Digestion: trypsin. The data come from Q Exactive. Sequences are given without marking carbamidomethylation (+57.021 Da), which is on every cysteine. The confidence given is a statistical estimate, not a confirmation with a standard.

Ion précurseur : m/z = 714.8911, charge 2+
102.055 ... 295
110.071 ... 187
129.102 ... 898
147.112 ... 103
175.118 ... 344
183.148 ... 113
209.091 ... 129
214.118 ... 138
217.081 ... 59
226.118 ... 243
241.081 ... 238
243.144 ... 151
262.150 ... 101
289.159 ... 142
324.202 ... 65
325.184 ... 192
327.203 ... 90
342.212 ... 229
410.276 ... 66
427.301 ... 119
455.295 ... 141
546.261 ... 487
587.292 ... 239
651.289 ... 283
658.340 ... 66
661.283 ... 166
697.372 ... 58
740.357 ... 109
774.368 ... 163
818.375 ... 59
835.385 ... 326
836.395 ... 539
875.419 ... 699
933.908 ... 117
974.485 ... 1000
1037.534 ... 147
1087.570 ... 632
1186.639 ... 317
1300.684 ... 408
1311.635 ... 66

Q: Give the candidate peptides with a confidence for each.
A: KNVIVTIDQENR (secure, 99%)

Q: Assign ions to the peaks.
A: imm. E 102.06, y1 175.12, internal NV 214.12, b2-NH3 226.12, b2 243.14, y2 289.16, b3-H2O 324.20, b3-NH3 325.18, internal NVI 327.20, b3 342.21, a4 427.30, b4 455.30, y4 546.26, y5 661.28, y6 774.37, y7 875.42, y8 974.49, y9 1087.57, y10 1186.64, y11 1300.68

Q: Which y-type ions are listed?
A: y1, y2, y4, y5, y6, y7, y8, y9, y10 and y11.

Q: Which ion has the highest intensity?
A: The signal at m/z 974.485 is annotated y8: the last 8 residues (VTIDQENR), charge 1+.

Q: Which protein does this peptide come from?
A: ATPeV1E (MEDL_6893, A0A8S3Q8I9), residues 161 to 172.